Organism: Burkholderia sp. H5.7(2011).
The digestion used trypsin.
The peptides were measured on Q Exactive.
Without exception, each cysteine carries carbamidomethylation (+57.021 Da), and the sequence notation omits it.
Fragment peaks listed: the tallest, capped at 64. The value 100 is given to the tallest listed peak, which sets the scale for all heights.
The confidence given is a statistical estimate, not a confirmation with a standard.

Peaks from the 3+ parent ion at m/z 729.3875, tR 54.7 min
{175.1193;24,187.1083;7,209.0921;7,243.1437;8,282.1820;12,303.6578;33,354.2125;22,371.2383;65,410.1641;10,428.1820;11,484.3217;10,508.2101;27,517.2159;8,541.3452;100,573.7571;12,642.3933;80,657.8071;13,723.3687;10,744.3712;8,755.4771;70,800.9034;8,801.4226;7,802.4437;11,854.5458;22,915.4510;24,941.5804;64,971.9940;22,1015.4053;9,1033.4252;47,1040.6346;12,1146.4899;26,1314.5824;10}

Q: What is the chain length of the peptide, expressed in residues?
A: The peptide is 23 residues long.

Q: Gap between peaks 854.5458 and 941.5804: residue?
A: The gap is 87.0346, which matches serine (S), residue mass 87.0320.

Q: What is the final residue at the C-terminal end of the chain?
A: R, that is, arginine.

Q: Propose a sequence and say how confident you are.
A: DGPSAGGAM[+15.9949]TTALVSVLTGIPVR (prob. 0.99)

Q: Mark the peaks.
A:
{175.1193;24 y1,187.1083;7 int(VS),209.0921;7 unassigned,243.1437;8 unassigned,282.1820;12 unassigned,303.6578;33 unassigned,354.2125;22 y3-NH3,371.2383;65 y3,410.1641;10 b5-H2O,428.1820;11 b5,484.3217;10 y4,508.2101;27 unassigned,517.2159;8 unassigned,541.3452;100 y5,573.7571;12 unassigned,642.3933;80 y6,657.8071;13 unassigned,723.3687;10 unassigned,744.3712;8 unassigned,755.4771;70 y7,800.9034;8 unassigned,801.4226;7 unassigned,802.4437;11 unassigned,854.5458;22 y8,915.4510;24 unassigned,941.5804;64 y9,971.9940;22 unassigned,1015.4053;9 b12-H2O,1033.4252;47 b12,1040.6346;12 y10,1146.4899;26 b13,1314.5824;10 b15-H2O}